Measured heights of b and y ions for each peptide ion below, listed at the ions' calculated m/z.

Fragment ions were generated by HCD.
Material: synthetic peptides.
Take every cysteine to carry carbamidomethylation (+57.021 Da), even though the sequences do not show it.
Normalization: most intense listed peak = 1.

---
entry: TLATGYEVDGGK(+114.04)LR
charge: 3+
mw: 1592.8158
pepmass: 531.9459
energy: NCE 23
mzs: [175.119, 215.139, 286.176, 288.203, 294.185, 322.696, 380.209, 387.224, 429.743, 494.265, 530.341, 575.796, 587.362, 604.307, 607.309, 644.384, 654.831, 690.349, 736.351, 746.891, 759.411, 858.479, 987.522, 1207.607]
intensities: [0.020, 0.310, 0.050, 0.030, 0.010, 0.030, 0.050, 0.020, 0.030, 0.020, 0.010, 0.040, 0.040, 0.140, 0.020, 0.120, 0.200, 1.000, 0.080, 0.030, 0.270, 0.100, 0.060, 0.010]
annotation: ["y1", "b2", "b3", "y2", "y4++", "y5++", "y6++", "b4", "y7++", "y8++", "y3", "y9++", "y4", "y10++", "b6", "y5", "y11++", "y12++", "b7", "y13++", "y6", "y7", "y8", "y10"]

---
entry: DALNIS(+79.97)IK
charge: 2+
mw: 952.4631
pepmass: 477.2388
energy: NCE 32
mzs: [147.113, 187.071, 260.197, 300.155, 384.207, 414.198, 427.195, 654.322, 767.406]
intensities: [0.400, 1.000, 0.310, 0.160, 0.040, 0.080, 0.170, 0.470, 0.250]
annotation: ["y1", "b2", "y2", "b3", "y6++", "b4", "y3", "y5", "y6"]

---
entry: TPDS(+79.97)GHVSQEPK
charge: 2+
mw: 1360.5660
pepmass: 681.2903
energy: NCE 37
mzs: [147.113, 199.108, 244.166, 314.135, 373.208, 412.717, 501.267, 588.299, 630.766, 687.367, 824.426, 881.448, 1048.446, 1118.415]
intensities: [0.140, 0.070, 1.000, 0.030, 0.030, 0.030, 0.030, 0.290, 0.060, 0.190, 0.080, 0.060, 0.040, 0.040]
annotation: ["y1", "b2", "y2", "b3", "y3", "y7++", "y4", "y5", "y11++", "y6", "y7", "y8", "y9", "b10"]

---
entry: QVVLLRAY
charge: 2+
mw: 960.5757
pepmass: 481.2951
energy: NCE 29
mzs: [182.081, 228.134, 253.118, 318.197, 327.203, 367.732, 390.758, 409.219, 522.303, 635.388, 734.456, 833.524]
intensities: [0.060, 0.190, 0.030, 0.090, 0.050, 0.050, 0.050, 0.290, 0.640, 0.740, 1.000, 0.060]
annotation: ["y1", "b2", "y2", "y5++", "b3", "y6++", "b7++", "y3", "y4", "y5", "y6", "y7"]

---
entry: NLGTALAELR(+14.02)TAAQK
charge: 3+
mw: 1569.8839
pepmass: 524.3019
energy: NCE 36
mzs: [138.089, 147.113, 228.134, 275.171, 285.156, 346.208, 401.251, 417.246, 465.772, 501.291, 518.293, 557.833, 593.351, 643.875, 672.386, 688.410, 801.494, 930.537, 1001.574, 1114.658, 1185.695]
intensities: [0.090, 0.410, 0.620, 0.130, 0.090, 0.170, 0.180, 0.030, 0.070, 0.470, 0.110, 0.470, 0.490, 0.180, 1.000, 0.170, 0.360, 0.480, 0.990, 0.290, 0.140]
annotation: ["y2++", "y1", "b2", "y2", "b3", "y3", "y7++", "y4", "y8++", "y9++", "y5", "y10++", "y11++", "y12++", "y13++", "y6", "y7", "y8", "y9", "y10", "y11"]

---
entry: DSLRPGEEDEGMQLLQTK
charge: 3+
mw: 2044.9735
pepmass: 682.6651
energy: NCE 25
mzs: [147.113, 203.066, 248.160, 365.727, 376.219, 378.188, 431.247, 442.709, 459.758, 472.251, 489.303, 500.223, 564.744, 569.304, 593.255, 602.387, 658.775, 722.804, 730.446, 755.368, 779.346, 787.872, 835.888, 861.486, 865.923, 884.411, 918.508, 922.465, 999.438, 1047.550, 1128.480, 1185.502, 1316.542]
intensities: [0.290, 0.150, 0.530, 0.160, 0.590, 0.060, 0.180, 0.110, 0.070, 0.860, 0.820, 0.140, 0.320, 0.060, 0.540, 0.860, 0.390, 0.510, 1.000, 0.250, 0.570, 0.240, 0.160, 0.250, 0.160, 0.230, 0.650, 0.160, 0.380, 0.100, 0.280, 0.420, 0.140]
annotation: ["y1", "b2", "y2", "y6++", "y3", "b7++", "y7++", "b8++", "y8++", "b4", "y4", "b9++", "b10++", "b5", "b11++", "y5", "b12++", "b13++", "y6", "b7", "b14++", "y14++", "b15++", "y7", "y15++", "b8", "y8", "y16++", "b9", "y9", "b10", "b11", "b12"]

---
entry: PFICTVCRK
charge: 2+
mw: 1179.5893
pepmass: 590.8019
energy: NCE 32
mzs: [147.113, 245.128, 303.214, 358.213, 412.199, 463.245, 468.741, 517.749, 518.243, 542.276, 562.313, 619.291, 663.361, 823.391, 936.475, 1083.544]
intensities: [0.050, 1.000, 0.040, 0.130, 0.090, 0.070, 0.190, 0.030, 0.050, 0.230, 0.090, 0.010, 0.280, 0.820, 0.780, 0.290]
annotation: ["y1", "b2", "y2", "b3", "y6++", "y3", "y7++", "b8++", "b4", "y8++", "y4", "b5", "y5", "y6", "y7", "y8"]

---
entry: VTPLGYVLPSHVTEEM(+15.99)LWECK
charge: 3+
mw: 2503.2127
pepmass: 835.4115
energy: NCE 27
mzs: [147.113, 201.123, 298.176, 307.143, 411.260, 436.186, 468.282, 582.824, 622.265, 631.345, 730.413, 735.349, 739.326, 831.369, 882.385, 887.911, 937.445, 1011.427, 1018.976, 1047.487, 1104.029, 1140.470, 1152.556, 1241.518, 1340.586, 1661.730]
intensities: [0.073, 0.366, 0.049, 0.219, 0.049, 0.122, 0.024, 0.049, 0.098, 0.049, 0.024, 0.049, 0.073, 0.585, 0.024, 0.390, 0.317, 0.049, 0.244, 1.000, 0.219, 0.049, 0.536, 0.195, 0.073, 0.122]
annotation: ["y1", "b2", "b3", "y2", "b4", "y3", "b5", "b11++", "y4", "b6", "b7", "y5", "y11++", "y13++", "y6", "y14++", "y15++", "y7", "y16++", "y17++", "y18++", "y8", "y19++", "y9", "y10", "y13"]

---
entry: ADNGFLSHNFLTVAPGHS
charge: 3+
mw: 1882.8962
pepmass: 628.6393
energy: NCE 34
mzs: [187.071, 199.095, 243.109, 300.130, 301.114, 358.136, 397.183, 468.220, 505.204, 552.249, 567.289, 590.299, 633.815, 668.336, 690.357, 781.420, 792.402, 842.379, 928.489, 956.422, 1042.532, 1103.490, 1266.623]
intensities: [0.130, 0.020, 0.250, 0.080, 0.020, 0.050, 1.000, 0.370, 0.010, 0.020, 0.080, 0.030, 0.020, 0.160, 0.020, 0.040, 0.020, 0.010, 0.020, 0.040, 0.020, 0.050, 0.010]
annotation: ["b2", "y4++", "y2", "y3", "b3", "b4", "y4", "y5", "b5", "b10++", "y6", "y11++", "y12++", "y7", "y13++", "y8", "y15++", "b8", "y9", "b9", "y10", "b10", "y12"]

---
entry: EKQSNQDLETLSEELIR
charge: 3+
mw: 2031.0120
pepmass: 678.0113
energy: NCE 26
mzs: [175.119, 258.145, 288.203, 386.203, 401.287, 415.686, 473.235, 530.330, 536.749, 587.278, 659.372, 715.337, 746.404, 830.364, 859.488, 943.448, 960.536, 1072.491, 1089.579, 1173.538, 1202.663]
intensities: [0.240, 0.020, 0.070, 0.040, 0.100, 0.020, 0.010, 0.180, 0.020, 0.050, 0.290, 0.030, 1.000, 0.160, 0.260, 0.070, 0.340, 0.070, 0.170, 0.050, 0.040]
annotation: ["y1", "b2", "y2", "b3", "y3", "b7++", "b4", "y4", "b9++", "b5", "y5", "b6", "y6", "b7", "y7", "b8", "y8", "b9", "y9", "b10", "y10"]

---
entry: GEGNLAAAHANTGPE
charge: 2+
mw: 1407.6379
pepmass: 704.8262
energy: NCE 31
mzs: [148.060, 187.071, 244.093, 245.113, 302.135, 358.136, 363.164, 403.182, 471.220, 517.225, 542.257, 582.773, 588.262, 613.294, 631.300, 676.315, 684.331, 725.321, 796.358, 821.390, 867.396, 892.427, 938.433, 1006.470, 1051.517, 1107.518, 1164.539, 1165.560, 1222.581]
intensities: [0.040, 0.170, 0.050, 1.000, 0.280, 0.110, 0.020, 0.090, 0.140, 0.040, 0.050, 0.010, 0.030, 0.020, 0.020, 0.010, 0.010, 0.110, 0.130, 0.060, 0.300, 0.060, 0.500, 0.090, 0.120, 0.080, 0.180, 0.100, 0.050]
annotation: ["y1", "b2", "b3", "y2", "y3", "b4", "y7++", "y4", "b5", "y5", "b6", "b13++", "y6", "b7", "b14++", "y14++", "b8", "y7", "y8", "b9", "y9", "b10", "y10", "b11", "y11", "b12", "b13", "y12", "y13"]

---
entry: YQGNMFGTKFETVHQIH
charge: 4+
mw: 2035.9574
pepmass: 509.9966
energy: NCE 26
mzs: [156.077, 267.643, 269.161, 292.129, 317.177, 367.701, 397.219, 432.222, 432.895, 463.194, 481.917, 525.598, 534.278, 563.612, 569.804, 582.619, 590.275, 594.234, 625.305, 633.347, 648.838, 722.373, 734.394, 787.893, 844.914, 863.437, 873.425, 1010.505]
intensities: [0.320, 0.100, 0.040, 0.280, 0.020, 0.040, 0.030, 0.010, 0.030, 0.010, 0.060, 0.130, 0.120, 0.040, 0.050, 1.000, 0.010, 0.030, 0.120, 0.030, 0.340, 0.260, 0.040, 0.070, 0.020, 0.020, 0.010, 0.020]
annotation: ["y1", "y4++", "y2", "b2", "y5++", "y6++", "y3", "y7++", "y11+++", "b4", "y12+++", "y13+++", "y4", "y14+++", "y9++", "y15+++", "b15+++", "b5", "y16+++", "y5", "y11++", "y12++", "y6", "y13++", "y14++", "y7", "y15++", "y8"]

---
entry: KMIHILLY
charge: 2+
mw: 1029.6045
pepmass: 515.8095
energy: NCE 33
mzs: [182.081, 295.165, 312.189, 368.731, 425.273, 510.286, 623.370, 736.454, 849.538, 902.517]
intensities: [0.810, 0.590, 0.460, 0.610, 0.140, 0.720, 1.000, 0.860, 0.150, 0.080]
annotation: ["y1", "y2", "b5++", "b6++", "b7++", "b4", "b5", "b6", "b7", "y7"]

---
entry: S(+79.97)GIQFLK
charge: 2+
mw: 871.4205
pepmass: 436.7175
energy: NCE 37
mzs: [147.113, 260.197, 338.111, 407.265, 535.324, 648.408, 705.429]
intensities: [1.000, 0.510, 0.080, 0.390, 0.400, 0.080, 0.090]
annotation: ["y1", "y2", "b3", "y3", "y4", "y5", "y6"]